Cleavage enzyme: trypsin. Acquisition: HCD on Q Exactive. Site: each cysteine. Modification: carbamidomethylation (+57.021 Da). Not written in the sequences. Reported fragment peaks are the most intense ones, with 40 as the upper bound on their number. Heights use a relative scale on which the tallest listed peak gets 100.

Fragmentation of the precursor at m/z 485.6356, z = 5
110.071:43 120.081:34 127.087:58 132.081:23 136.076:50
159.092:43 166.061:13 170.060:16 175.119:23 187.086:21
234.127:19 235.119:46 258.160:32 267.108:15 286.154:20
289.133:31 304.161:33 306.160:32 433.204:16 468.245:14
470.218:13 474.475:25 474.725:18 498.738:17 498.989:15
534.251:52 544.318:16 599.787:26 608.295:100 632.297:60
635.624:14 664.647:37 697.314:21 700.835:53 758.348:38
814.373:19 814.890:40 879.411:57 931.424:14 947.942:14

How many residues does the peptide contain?
20 residues long.

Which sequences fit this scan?
VWFPHELDGQGARPHYTEER
Chance of being right: 99%

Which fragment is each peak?
110.07 Imm-H; 120.08 Imm-F; 136.08 Imm-Y; 159.09 Imm-W; 175.12 y1; 235.12 int PH; 258.16 a2; 267.11 int HE; 286.15 b2; 304.16 y2; 433.20 y3; 534.25 y4; 599.79 y10-NH3++; 608.30 y10++; 632.30 y16+++; 697.31 y5; 700.84 y12++; 758.35 y13++; 814.89 y14++; 879.41 y15++; 931.42 y7; 947.94 y16++